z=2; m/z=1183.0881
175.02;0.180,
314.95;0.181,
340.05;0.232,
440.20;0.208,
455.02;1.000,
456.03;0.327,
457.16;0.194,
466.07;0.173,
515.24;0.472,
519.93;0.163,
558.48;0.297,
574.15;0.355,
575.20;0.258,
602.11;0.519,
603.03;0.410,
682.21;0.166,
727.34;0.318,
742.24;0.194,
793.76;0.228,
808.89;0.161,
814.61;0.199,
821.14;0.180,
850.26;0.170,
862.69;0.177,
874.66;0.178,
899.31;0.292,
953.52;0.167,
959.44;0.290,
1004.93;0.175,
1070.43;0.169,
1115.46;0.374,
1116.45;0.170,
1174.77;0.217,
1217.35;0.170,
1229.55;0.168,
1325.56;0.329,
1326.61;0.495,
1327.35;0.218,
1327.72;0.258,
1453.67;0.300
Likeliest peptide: (pyro)-QPMDFYFKPIPSGFPDNILR - 0.99
PTMs: cyclisation to pyroglutamate on the N-terminus
Elemental formula: C113H161N25O29S
Calculated mass: 2364.1613 Da
Error: +0.2 ppm
Matched intensity: 45%
Measured neutral mass: 2364.162 Da
Fragment matches:
y(1) +R: 175.02
y(4) +NIL: 515.24
y(6) +PD: 727.34
y(10): 1115.46
y(10)^2+: 558.48
y(12) +PI: 1325.56
y(13) +K: 1453.67
b(3) +(pyro)-QPM: 340.05
b(4) +D: 455.02
b(5) +F: 602.11
a(5): 574.15
b(4) isotope: 456.03
y(10) isotope: 1116.45

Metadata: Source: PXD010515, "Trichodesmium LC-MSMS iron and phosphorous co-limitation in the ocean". The sample derives from Trichodesmium erythraeum IMS101. Recorded for this sample: strain: IMS101. The proteins were cleaved with trypsin. The spectra were recorded on Orbitrap Fusion. Fragment tolerance: 0.5 m/z.